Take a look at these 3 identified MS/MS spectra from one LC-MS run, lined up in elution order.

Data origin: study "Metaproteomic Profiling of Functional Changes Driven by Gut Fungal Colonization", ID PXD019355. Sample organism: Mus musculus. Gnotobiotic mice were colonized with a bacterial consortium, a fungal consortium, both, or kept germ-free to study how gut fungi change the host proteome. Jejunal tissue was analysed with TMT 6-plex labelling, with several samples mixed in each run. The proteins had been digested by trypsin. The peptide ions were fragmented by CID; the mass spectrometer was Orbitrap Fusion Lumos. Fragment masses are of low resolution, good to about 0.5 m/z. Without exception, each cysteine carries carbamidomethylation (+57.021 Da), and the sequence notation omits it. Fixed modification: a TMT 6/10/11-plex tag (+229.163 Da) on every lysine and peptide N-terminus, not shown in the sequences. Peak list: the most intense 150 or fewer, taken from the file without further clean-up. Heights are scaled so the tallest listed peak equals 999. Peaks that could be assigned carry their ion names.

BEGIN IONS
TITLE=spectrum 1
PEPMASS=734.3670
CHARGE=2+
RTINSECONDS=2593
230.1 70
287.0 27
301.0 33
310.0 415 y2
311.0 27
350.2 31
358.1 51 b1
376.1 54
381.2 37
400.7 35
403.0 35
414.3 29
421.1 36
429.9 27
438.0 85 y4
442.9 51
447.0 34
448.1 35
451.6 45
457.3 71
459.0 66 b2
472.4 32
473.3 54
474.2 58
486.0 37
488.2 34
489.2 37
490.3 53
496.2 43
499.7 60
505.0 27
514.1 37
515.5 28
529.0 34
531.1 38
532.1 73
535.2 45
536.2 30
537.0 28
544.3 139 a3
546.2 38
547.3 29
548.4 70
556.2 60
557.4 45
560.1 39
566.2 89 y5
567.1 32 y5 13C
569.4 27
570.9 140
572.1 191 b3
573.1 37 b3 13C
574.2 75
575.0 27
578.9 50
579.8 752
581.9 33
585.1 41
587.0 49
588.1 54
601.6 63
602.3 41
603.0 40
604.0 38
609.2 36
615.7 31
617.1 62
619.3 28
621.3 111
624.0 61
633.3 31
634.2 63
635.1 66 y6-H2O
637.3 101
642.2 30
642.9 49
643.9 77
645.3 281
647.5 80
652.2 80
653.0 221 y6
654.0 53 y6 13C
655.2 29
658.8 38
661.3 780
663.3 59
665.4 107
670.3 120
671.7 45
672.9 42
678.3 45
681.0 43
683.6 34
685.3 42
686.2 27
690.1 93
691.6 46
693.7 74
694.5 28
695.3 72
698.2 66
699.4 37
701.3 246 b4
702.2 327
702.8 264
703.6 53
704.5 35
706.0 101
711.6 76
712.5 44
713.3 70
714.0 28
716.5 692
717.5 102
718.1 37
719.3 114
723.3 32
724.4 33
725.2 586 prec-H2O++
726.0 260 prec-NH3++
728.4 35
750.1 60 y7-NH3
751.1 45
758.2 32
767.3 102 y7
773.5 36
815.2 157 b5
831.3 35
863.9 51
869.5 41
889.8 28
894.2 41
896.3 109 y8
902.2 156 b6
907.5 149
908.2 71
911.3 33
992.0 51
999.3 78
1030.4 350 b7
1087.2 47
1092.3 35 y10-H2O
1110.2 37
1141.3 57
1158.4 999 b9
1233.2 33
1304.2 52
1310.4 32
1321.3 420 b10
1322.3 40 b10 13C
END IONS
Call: QTIENSQGAYQ
Match confidence: very strong, 99%
Elemental formula: C59[13C]4H99N16[15N]O23; Share of listed intensity explained: 35%; Peptide ends: one end was not made by the enzyme; Order taken from the database: G8-A9

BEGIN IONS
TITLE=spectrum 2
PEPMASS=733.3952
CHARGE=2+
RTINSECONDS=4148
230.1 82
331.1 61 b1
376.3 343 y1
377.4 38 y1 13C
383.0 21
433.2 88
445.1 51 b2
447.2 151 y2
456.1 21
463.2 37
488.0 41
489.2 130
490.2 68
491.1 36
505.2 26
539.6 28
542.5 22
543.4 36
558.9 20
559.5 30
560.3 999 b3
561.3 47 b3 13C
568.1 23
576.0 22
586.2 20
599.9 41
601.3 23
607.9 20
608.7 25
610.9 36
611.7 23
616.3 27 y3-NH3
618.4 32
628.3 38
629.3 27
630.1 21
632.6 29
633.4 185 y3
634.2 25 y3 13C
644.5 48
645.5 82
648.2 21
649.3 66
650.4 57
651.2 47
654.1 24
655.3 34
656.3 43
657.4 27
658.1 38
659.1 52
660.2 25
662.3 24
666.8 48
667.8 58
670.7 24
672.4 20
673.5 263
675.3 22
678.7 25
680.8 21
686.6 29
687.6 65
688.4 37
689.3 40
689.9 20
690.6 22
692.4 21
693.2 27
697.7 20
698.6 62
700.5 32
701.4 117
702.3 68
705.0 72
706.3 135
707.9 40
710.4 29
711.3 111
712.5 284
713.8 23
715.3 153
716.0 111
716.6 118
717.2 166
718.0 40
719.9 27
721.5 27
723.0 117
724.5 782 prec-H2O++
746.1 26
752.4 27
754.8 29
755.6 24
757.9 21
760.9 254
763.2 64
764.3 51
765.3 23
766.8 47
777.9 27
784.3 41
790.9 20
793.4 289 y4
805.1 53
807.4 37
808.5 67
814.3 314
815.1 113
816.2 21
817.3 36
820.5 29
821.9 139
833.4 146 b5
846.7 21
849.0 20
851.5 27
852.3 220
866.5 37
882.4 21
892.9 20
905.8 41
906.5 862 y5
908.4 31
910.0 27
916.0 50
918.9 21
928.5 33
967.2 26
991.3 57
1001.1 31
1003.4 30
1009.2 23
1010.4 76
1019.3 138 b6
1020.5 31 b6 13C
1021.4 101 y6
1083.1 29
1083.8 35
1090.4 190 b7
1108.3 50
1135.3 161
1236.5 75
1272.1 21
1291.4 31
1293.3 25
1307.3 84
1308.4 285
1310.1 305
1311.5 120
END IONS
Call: TNDICWAK
Match confidence: very strong, 99%
Elemental formula: C59[13C]8H106N14[15N]2O18S; Share of listed intensity explained: 37%; Peptide ends: one end was not made by the enzyme; Order taken from the database: none

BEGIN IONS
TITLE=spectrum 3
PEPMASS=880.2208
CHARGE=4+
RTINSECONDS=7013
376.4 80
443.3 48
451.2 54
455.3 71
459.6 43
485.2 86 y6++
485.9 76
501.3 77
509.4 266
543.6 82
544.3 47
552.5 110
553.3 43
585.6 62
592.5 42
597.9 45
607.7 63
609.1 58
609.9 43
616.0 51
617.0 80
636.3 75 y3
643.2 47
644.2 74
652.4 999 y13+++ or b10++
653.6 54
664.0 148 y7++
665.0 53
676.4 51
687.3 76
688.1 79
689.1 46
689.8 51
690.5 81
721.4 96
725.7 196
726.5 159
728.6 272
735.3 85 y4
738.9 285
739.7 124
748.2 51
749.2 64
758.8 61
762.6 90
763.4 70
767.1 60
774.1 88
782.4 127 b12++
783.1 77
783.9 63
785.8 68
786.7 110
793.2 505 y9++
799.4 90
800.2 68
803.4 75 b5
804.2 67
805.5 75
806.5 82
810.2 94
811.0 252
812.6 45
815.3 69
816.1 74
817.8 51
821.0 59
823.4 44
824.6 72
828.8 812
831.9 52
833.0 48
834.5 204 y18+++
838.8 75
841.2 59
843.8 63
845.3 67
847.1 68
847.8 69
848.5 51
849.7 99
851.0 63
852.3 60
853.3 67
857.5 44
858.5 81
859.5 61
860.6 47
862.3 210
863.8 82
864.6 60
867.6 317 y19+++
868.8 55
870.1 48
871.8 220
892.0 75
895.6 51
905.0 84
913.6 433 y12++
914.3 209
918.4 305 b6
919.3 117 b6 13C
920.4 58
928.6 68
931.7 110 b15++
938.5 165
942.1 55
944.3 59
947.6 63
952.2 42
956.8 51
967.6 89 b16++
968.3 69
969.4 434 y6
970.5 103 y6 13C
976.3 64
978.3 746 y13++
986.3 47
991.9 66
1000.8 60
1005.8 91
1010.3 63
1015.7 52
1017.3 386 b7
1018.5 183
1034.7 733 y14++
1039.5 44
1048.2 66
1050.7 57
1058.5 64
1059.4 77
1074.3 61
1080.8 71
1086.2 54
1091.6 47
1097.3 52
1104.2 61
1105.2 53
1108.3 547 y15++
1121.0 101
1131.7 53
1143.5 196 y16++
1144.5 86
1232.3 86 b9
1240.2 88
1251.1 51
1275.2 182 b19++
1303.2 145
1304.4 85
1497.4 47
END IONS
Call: LESEDDVSQAFLEAVAEEKPHVKPY
Match confidence: very strong, 99%
Elemental formula: C150[13C]12H252N33[15N]3O50; Share of listed intensity explained: 40%; Peptide ends: one end was not made by the enzyme; Order taken from the database: L1-D5, S8-Q9, A14-V15, P20-H21, K23-Y25